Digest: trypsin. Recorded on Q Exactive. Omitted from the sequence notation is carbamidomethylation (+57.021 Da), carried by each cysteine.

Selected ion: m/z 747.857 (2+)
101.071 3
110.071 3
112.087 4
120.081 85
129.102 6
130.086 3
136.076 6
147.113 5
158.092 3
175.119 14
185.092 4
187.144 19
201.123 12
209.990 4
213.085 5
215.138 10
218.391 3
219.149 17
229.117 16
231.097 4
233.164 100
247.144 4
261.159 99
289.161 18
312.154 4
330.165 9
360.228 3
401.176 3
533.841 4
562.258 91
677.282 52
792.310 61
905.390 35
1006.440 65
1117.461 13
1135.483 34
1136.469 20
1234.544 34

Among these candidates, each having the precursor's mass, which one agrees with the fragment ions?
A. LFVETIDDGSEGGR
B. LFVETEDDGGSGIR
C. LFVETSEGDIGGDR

Result: A, LFVETIDDGSEGGR. Looking at matched b and y ions, we get 11 for A, 7 for B and 7 for C.

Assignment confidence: firm
Fragment matches: imm(R-NH3) at 112.087, imm(F) at 120.081, y1-NH3 at 158.092, y1 at 175.119, int. TI-CO at 187.144, int. VE-CO at 201.123, int. ET-H2O at 213.085, int. TI at 215.138, int. FV-CO at 219.149, int. VE at 229.117, int. ET at 231.097, a2 at 233.164, int. FV at 247.144, b2 at 261.159, y3 at 289.161, int. VET-H2O at 312.154, int. VET at 330.165, b3 at 360.228, y4-NH3 at 401.176, y6 at 562.258, y7 at 677.282, y8 at 792.310, y9 at 905.390, y10 at 1006.440, y11-H2O at 1117.461, y11 at 1135.483, y12 at 1234.544